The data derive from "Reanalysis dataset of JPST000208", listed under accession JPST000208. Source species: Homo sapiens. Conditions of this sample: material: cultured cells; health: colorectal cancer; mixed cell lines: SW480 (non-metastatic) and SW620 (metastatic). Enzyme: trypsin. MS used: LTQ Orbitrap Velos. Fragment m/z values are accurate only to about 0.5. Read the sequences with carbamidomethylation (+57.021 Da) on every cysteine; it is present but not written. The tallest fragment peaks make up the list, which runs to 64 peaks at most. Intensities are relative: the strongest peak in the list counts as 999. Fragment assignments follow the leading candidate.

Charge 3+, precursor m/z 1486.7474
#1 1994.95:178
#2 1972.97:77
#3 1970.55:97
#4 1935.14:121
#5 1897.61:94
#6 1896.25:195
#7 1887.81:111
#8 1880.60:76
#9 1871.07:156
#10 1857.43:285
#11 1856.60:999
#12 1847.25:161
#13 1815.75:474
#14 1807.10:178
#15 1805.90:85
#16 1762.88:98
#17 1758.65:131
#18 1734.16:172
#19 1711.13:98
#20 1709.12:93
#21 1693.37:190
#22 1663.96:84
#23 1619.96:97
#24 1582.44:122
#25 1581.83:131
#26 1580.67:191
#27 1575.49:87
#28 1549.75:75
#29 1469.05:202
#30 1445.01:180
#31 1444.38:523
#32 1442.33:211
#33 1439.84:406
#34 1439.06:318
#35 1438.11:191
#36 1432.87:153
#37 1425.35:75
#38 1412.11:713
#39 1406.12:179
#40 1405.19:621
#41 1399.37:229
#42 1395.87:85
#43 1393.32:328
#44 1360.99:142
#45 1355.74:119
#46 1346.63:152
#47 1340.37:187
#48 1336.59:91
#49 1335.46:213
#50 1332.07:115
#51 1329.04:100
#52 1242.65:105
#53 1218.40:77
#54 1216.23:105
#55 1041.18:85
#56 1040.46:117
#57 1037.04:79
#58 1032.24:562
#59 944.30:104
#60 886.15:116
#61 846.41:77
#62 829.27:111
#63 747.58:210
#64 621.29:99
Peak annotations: 829.27 y(7); 944.30 y(8) +D; 1242.65 y(11) +GLK; 1355.74 y(12) +L; 1580.67 y(14) +PQ; 1040.46 y(18)^2; 1442.33 y(26)^2; 1549.75 y(28)^2 +SQ; 1856.60 y(33)^2; 1970.55 y(35)^2 +LD; 1346.63 y(36)^3 +P; 1412.11 y(38)^3 +PV; 1444.38 y(39)^3 +P; 747.58 b(7); 1439.84 b(26)^2; 1815.75 b(33)^2; 1329.04 b(36)^3 +QQV; 1405.19 b(38)^3 +LD; 846.41 y(15)-H2O^2; 1805.90 y(16)-H2O; 1340.37 y(24)-H2O^2 or y(36)-H2O^3; 1438.11 b(39)^3 or y(39)-H2O^3; 1581.83 y(14) M+1
Call: KPPVPLDWAEVQSQGEETNASDQQNEPQLGLKDQQVLDVK (90%)
PTMs: none
Theoretical neutral mass: 4457.1987 Da
Cleavages seen: 15 of 39
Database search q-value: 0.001
Protein match: SUMO-activating enzyme subunit 2 (UBA2, Q9UBT2)
Species: Homo sapiens
Residues the ladder does not order: P3-V4, L6-D7, W8-Q12, S13-Q14, G15-D22, Q23-E26, P27-Q28, G30-K32, Q34-V36, L37-D38, V39-K40